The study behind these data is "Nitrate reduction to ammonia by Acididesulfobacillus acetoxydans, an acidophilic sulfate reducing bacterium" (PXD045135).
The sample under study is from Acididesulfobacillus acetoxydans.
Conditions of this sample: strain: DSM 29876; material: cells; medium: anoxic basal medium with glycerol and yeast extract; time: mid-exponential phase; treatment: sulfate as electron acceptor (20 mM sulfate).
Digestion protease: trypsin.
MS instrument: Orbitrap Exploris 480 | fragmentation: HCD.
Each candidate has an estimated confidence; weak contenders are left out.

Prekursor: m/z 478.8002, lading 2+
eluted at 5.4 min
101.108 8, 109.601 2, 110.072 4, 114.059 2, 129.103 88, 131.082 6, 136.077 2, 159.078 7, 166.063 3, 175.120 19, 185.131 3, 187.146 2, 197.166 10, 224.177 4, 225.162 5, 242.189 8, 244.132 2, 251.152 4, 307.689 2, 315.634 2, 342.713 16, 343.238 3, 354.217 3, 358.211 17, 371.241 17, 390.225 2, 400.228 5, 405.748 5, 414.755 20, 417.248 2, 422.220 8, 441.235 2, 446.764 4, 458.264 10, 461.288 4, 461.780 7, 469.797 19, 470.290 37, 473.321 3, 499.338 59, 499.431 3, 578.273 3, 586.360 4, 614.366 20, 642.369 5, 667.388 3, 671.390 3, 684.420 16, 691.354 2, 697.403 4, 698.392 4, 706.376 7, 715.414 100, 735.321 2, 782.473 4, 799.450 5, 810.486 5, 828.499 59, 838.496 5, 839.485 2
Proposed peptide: KLTDKPVR
Certainty: 0.99
Monoisotopic mass: 955.5815 Da | Precursor mass error: +4.6 ppm | Intensity explained: 64% | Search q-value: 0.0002 | From protein: propanoyl-CoA C-acyltransferase (DEACI_1320, A0A8S0XVX5) | Protein positions: 229-236 | Protein's organism: Acididesulfobacillus acetoxydans | Precursor neutral mass: 955.586 Da | Residues the ladder does not order: P6-V7
Matched peaks: 101.11 (a_1); 175.12 (y_1); 224.18 (b_2-H2O); 225.16 (b_2-NH3); 242.19 (b_2); 244.13 (internal-DK); 307.69 (y_5²⁺); 343.24 (b_3); 354.22 (y_3-NH3); 358.21 (y_6²⁺); 371.24 (y_3); 405.75 (y_7-H2O²⁺); 414.76 (y_7²⁺); 441.24 (b_4-NH3); 458.26 (b_4); 469.80 (precursor-H2O²⁺); 470.29 (precursor-NH3²⁺); 499.34 (y_4); 586.36 (b_5); 614.37 (y_5); 697.40 (y_6-H2O); 698.39 (y_6-NH3); 715.41 (y_6); 810.49 (y_7-H2O); 828.50 (y_7)